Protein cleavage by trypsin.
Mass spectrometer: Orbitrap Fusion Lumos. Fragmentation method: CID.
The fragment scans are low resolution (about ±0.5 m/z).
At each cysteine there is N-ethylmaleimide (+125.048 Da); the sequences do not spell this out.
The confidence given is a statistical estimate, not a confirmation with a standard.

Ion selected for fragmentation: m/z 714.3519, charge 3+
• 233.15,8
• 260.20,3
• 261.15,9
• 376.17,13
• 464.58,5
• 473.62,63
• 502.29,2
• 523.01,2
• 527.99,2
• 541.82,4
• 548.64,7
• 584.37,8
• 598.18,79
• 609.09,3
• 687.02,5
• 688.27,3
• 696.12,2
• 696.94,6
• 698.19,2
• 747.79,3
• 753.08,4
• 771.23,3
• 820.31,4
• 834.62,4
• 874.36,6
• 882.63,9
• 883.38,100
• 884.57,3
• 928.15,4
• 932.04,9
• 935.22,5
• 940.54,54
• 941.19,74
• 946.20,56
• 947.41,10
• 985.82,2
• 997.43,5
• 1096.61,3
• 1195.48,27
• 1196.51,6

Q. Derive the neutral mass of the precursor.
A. Evaluating 3 × (m/z − 1.00728) gives 2140.034 Da.

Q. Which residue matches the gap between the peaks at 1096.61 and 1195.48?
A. The gap comes to 98.87. The residue that fits is valine (V), residue mass 99.07.

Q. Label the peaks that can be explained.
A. {"260.20": "y2 +IK", "946.20": "y8", "473.62": "y8^2", "883.38": "y15^2", "941.19": "y16^2 +D", "997.43": "y17^2 +L", "261.15": "b2 +FL", "376.17": "b3 +D", "820.31": "b7", "1096.61": "b9 +EF", "548.64": "b9^2", "1195.48": "b10 +V", "598.18": "b10^2", "932.04": "y16-H2O^2", "233.15": "a2", "1196.51": "b10 13C"}

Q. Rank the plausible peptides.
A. FLDPPLHEFVPTDEEDIK
Estimated confidence: 99%

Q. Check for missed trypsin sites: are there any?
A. Missed cleavages: none.

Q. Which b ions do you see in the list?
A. b2, b3, b7, b9 and b10.

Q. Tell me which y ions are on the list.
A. y2, y8, y15, y16 and y17.